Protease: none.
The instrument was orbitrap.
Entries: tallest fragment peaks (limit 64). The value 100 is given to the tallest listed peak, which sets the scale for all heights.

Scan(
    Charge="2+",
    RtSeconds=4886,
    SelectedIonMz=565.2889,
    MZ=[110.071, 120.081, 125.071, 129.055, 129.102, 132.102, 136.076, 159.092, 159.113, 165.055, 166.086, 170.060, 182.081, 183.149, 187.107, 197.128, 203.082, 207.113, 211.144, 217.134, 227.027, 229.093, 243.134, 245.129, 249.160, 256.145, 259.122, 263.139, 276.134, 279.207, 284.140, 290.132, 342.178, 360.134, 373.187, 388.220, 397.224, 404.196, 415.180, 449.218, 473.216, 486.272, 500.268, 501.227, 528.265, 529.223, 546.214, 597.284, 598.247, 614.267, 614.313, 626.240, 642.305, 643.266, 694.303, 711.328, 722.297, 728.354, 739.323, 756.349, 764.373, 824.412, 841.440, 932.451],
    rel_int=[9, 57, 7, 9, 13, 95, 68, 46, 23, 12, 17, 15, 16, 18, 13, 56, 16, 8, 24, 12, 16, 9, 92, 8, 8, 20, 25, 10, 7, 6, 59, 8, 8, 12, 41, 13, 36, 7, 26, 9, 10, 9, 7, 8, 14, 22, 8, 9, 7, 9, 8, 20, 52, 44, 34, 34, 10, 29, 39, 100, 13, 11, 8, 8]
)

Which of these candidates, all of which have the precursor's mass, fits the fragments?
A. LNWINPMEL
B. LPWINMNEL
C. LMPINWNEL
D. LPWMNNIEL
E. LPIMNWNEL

Candidate D.

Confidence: 99%
Marked peaks: 132.102 y1, 159.092 W immonium, 183.149 a2, 211.144 b2, 243.134 y2-H2O, 342.178 int. NNI, 360.134 int. MNN, 397.224 b3, 415.180 int. PWM, 473.216 int. MNNI, 500.268 a4, 528.265 b4, 529.223 int. PWMN, 546.214 int. WMNN, 614.313 a5, 642.305 b5, 643.266 int. PWMNN, 728.354 a6, 739.323 b6-NH3, 756.349 b6